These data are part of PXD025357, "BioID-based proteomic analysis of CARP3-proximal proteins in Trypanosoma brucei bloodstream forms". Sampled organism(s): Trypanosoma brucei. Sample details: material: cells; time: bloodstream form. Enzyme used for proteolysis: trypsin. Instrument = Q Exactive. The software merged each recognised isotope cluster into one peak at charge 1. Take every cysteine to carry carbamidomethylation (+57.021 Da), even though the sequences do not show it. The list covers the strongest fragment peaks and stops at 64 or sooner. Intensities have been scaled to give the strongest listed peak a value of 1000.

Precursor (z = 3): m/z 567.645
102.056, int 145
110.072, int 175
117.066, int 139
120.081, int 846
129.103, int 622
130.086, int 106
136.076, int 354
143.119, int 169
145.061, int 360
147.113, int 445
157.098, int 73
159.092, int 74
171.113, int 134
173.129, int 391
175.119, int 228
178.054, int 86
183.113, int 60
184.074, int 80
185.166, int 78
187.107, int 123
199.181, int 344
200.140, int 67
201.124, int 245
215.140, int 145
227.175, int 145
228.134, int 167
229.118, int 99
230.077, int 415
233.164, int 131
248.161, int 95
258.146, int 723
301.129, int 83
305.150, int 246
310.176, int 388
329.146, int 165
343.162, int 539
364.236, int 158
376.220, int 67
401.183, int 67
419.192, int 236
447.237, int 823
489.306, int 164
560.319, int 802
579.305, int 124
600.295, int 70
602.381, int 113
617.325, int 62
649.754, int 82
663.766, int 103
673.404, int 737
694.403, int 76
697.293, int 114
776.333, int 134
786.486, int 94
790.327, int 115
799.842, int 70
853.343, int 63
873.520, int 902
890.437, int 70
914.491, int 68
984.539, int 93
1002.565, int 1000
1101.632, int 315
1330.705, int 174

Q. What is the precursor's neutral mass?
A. 1699.913 Da, where the mass equals 3 times (m/z − 1.00728).

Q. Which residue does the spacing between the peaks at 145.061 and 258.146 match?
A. The gap is 113.085, which matches leucine or isoleucine (L/I), residue mass 113.084.

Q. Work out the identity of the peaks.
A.
102.056: imm E
110.072: imm H
117.066: a2
129.103: y1-18
130.086: y1-17
136.076: imm Y
143.119: int. GL-28
145.061: b2
147.113: y1
171.113: int. GL
173.129: int. SL-28
183.113: int. SL-18
199.181: int. LL-28
200.140: int. LN-28
201.124: int. SL
227.175: int. LL
228.134: int. LN
229.118: int. VE
230.077: int. ND
258.146: b3
301.129: int. HY
310.176: y2
329.146: int. NDV
343.162: int. LND
364.236: int. LLH
447.237: y3
560.319: y4
600.295: b6
673.404: y5
786.486: y6
873.520: y7
1002.565: y8
1101.632: y9
1330.705: y11

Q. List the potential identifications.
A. SGLLNDVESLLLHYK (99%)

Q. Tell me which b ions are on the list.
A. b2, b3 and b6.